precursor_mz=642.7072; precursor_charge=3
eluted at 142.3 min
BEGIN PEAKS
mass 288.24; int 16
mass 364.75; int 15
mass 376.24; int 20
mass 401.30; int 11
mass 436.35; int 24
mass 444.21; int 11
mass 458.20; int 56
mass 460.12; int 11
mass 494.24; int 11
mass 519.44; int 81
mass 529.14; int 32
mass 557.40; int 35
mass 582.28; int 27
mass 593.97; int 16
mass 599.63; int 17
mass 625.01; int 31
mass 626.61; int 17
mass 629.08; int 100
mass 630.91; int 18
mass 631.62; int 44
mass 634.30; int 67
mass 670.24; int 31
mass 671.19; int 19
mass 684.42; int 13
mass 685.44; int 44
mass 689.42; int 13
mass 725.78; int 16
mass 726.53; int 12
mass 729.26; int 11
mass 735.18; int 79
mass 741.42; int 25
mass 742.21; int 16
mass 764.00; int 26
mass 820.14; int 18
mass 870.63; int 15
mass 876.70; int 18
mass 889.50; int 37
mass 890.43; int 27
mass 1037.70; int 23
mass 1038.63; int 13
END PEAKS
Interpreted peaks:
  288.24 y2
  401.30 y3
  444.21 b2
  458.20 y4
  519.44 y10++
  529.14 b8++
  557.40 y5
  599.63 y11++
  629.08 b10++
  670.24 y6
  684.42 y13-H2O++
  685.44 b11++
  729.26 b5
  735.18 b12++
  741.42 y7
  820.14 b14++
  876.70 b15++
  889.50 b6
  890.43 b6 iso1
  1037.70 y10
  1038.63 y10 iso1
Best hit: [TMT6plex]-LTPTSC[Carbamidomethyl]PAQALVGLLR, probability 99%
Modified residues: a TMT 6/10/11-plex tag on the N-terminus and carbamidomethylation on C6
Elemental formula: C82[13C]4H149N22[15N]O24S
Precursor mass error: +1.4 ppm
Intensity explained: 63%
Backbone bonds with an ion: 11 of 15
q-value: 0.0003
Source protein: Vacuolar protein 8 (PAPYR_10030, A0ABQ8UB15)
Protein positions: 11-26
Species: Paratrimastix pyriformis
Stretches of unproven order: L1-T2, P3-S5, P7-A8

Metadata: Species: Paratrimastix pyriformis. Sample details: material: cells; tmt channels: differential centrifugation subcellular fractions (LOPIT). Proteins were subjected to digestion with trypsin. Measured on Orbitrap Fusion (CID). Fragment tolerance: 0.5 m/z.